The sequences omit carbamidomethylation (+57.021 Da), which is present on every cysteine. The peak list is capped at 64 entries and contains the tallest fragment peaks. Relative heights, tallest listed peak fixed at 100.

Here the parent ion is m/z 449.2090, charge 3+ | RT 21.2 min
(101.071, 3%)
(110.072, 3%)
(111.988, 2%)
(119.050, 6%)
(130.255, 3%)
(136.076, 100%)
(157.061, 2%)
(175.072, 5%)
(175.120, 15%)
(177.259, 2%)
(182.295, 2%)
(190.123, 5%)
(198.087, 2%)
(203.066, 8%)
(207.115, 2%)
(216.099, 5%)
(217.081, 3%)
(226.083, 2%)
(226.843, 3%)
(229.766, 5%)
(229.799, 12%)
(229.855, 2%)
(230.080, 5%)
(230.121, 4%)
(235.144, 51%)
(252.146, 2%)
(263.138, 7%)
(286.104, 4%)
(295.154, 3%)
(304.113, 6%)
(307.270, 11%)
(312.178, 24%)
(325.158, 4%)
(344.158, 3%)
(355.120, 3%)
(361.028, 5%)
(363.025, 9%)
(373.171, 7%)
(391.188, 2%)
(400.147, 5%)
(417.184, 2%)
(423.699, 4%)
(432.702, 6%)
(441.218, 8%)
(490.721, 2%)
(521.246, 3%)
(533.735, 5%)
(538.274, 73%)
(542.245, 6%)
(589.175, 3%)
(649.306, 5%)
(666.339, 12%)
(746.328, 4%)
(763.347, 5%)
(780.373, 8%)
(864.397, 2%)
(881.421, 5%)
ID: YVSDTNQPEHR
Reliability: confident
Calculated mass: 1344.6058 Da | Intensity explained: 77% | Backbone bonds with an ion: 8 of 10 | Protein: Hemelipoglyco-carrier protein CP3 (cp3, A0A0D3RJ94) | Organism: Ixodes ricinus | Observed mass: 1344.605 Da | Residues the ladder does not order: Y1-V2, S3-D4
Matched peaks:
101.07 → imm Q
110.07 → imm H
136.08 → imm Y
175.07 → int SD-CO
175.12 → y1
198.09 → int TN-H2O
203.07 → int SD
216.10 → int TN
217.08 → int DT
235.14 → a2
263.14 → b2
286.10 → int SDT-H2O
295.15 → y2-NH3
304.11 → int SDT
312.18 → y2
325.16 → y5-NH3^2
344.16 → int TNQ
432.70 → y7-NH3^2
441.22 → y3
521.25 → y4-NH3
533.74 → y9-NH3^2
538.27 → y4
542.25 → y9^2
649.31 → y5-NH3
666.34 → y5
763.35 → y6-NH3
780.37 → y6
864.40 → y7-NH3
881.42 → y7

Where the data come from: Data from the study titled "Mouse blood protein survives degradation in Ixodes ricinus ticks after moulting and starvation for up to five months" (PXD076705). organism=Ixodes ricinus. Proteins were proteolysed with trypsin. Instrument = Q Exactive HF; fragmentation = HCD.